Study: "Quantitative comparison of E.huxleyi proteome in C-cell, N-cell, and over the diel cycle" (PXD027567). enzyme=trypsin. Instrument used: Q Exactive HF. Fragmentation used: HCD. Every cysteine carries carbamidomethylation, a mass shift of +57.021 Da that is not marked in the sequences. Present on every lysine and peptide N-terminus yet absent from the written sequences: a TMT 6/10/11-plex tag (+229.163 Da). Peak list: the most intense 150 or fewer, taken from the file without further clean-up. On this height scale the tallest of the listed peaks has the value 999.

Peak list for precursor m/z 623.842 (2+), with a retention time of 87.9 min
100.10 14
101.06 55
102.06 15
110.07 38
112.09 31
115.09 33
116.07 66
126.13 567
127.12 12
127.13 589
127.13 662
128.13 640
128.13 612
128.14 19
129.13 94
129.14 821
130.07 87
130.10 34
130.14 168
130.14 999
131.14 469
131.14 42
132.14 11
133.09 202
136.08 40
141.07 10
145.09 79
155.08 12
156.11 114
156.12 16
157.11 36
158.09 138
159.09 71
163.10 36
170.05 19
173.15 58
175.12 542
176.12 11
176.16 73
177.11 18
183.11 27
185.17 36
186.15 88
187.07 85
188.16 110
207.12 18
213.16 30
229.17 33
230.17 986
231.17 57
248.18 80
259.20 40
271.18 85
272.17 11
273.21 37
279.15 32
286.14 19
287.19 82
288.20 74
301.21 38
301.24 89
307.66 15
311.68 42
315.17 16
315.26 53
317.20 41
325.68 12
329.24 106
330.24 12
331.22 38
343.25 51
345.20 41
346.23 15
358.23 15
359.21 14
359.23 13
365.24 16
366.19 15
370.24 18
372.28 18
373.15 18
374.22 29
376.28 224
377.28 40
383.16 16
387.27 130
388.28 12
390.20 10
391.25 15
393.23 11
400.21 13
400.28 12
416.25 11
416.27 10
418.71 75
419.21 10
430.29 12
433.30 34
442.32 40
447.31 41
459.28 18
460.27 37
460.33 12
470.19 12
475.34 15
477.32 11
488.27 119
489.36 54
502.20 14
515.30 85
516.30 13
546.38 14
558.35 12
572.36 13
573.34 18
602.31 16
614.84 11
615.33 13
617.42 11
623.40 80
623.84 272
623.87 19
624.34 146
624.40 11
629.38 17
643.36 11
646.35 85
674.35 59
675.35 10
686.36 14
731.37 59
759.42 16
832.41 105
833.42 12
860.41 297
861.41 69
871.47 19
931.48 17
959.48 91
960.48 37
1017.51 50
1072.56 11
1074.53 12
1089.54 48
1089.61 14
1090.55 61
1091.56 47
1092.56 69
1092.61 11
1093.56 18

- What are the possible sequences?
  GSNWGEVIR 99%

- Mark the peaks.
  175.12 y1, 288.20 y2, 387.27 y3, 573.34 y5, 759.42 y6, 287.19 b1, 374.22 b2, 488.27 b3, 674.35 b4, 731.37 b5, 860.41 b6, 959.48 b7, 1072.56 b8, 157.11 y1-H2O, 158.09 y1-NH3, 271.18 y2-NH3, 370.24 y3-NH3, 259.20 a1, 346.23 a2, 460.27 a3, 646.35 a4, 832.41 a6, 931.48 a7, 614.84 precursor-H2O²⁺, 615.33 precursor-NH3²⁺, 623.84 precursor²⁺, 286.14 int GEV, 373.15 int WGE, 102.06 imm. E, 112.09 imm. R-NH3, 159.09 imm. W, 230.17 whole tag, 126.13 reporter ion, 127.12 reporter ion, 127.13 reporter ion, 127.13 reporter ion, 128.13 reporter ion, 128.13 reporter ion, 128.14 reporter ion, 129.13 reporter ion, 129.14 reporter ion, 130.14 reporter ion, 130.14 reporter ion, 131.14 reporter ion, 131.14 reporter ion, 132.14 reporter ion 13C, 176.12 y1 13C, 231.17 whole tag 13C, 388.28 y3 13C, 624.34 precursor²⁺ 13C, 675.35 b4 13C, 833.42 a6 13C, 861.41 b6 13C, 960.48 b7 13C

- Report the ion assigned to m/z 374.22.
  You are looking at b2 at m/z 374.22, which corresponds to the first 2 residues (GS), charge 1+.

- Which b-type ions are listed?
  b1, b2, b3, b4, b5, b6, b7 and b8.

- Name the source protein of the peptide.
  pyruvate carboxylase (EHUX00137_LOCUS17370, A0A7S3SBE0), residues 497 to 505 (other genes whose proteins hold it: 2).